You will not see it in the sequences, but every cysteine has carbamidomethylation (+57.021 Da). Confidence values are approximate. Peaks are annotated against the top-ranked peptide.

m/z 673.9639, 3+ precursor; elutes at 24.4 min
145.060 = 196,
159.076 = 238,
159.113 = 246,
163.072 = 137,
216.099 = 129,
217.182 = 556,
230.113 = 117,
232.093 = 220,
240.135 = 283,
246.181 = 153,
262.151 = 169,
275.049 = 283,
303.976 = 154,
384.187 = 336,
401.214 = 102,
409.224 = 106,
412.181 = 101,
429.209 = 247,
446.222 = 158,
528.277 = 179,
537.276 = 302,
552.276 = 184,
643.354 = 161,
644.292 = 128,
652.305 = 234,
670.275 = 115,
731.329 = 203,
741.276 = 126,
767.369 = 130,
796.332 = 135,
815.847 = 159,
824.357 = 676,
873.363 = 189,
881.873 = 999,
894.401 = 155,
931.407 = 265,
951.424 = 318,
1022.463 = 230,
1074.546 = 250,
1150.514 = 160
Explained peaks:
262.151 y2
409.224 y3
537.276 y5
652.305 y6
894.401 y9
951.424 y10
1022.463 y11
1150.514 y12
644.292 y13++
731.329 y15++
824.357 y17++
881.873 y18++
931.407 y19++
159.076 b2
815.847 y17-NH3++
873.363 y18-NH3++
240.135 b3-H2O
412.181 b5-H2O
Candidate: ASVDGESSHQAGGGQDGAFSR
Match confidence: 99%
Mods: none
Molecular formula: C80H122N28O34
Theoretical neutral mass: 2018.8678 Da
Error: +1.0 ppm
Share of listed intensity explained: 53%
Bonds covered: 13 of 20
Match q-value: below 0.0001
From protein: SH3 and PX domain-containing protein 2B (SH3PXD2B, A0A3Q1LVH9)
Residues the ladder does not order: A1-S2, G5-E6, G13-Q15, G17-A18, S20-R21

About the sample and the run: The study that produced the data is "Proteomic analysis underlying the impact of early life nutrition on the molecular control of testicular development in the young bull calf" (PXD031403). This sample is of Bos taurus origin. Holstein bull calves were fed a high or moderate plane of nutrition for the first 12 weeks of life. Testes parenchyma proteomes were compared to see how early life nutrition affects testicular development. Sample conditions: material: testes parenchyma. The protein sample was treated with trypsin for digestion. Measured on Q Exactive (HCD).